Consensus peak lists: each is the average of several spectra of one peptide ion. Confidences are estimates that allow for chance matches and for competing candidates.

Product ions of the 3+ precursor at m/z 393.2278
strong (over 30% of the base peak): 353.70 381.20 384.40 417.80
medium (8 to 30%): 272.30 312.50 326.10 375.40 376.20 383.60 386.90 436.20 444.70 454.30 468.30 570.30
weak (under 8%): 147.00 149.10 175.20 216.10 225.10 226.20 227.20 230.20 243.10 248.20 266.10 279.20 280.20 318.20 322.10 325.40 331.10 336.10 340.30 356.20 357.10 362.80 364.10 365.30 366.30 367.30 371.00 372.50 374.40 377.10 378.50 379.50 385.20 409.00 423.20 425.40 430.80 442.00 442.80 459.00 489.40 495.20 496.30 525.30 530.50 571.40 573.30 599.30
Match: ELTQAHLLPR
Posterior probability: 0.99
Molecular formula: C52H88N16O15; Calculated monoisotopic mass: 1176.6615 Da; Matched intensity: 37%; Cleavages seen: 4 of 9; Source protein: Probable guanine deaminase (SPCC1672.03c, O14057); Residues: 473-482; Species: Schizosaccharomyces pombe
Peak annotations: y1 +R at 175.20 | y6²⁺ at 353.70 | y7²⁺ +Q at 417.80 | y8²⁺ +T at 468.30 | b2 +EL at 243.10 | b3-H2O at 326.10 | b8-H2O²⁺ at 444.70 | y2 or b5²⁺ at 272.30

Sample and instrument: The sample was taken from Schizosaccharomyces pombe. Fragmentation was carried out by CID. Fragment masses are of low resolution, good to about 0.5 m/z.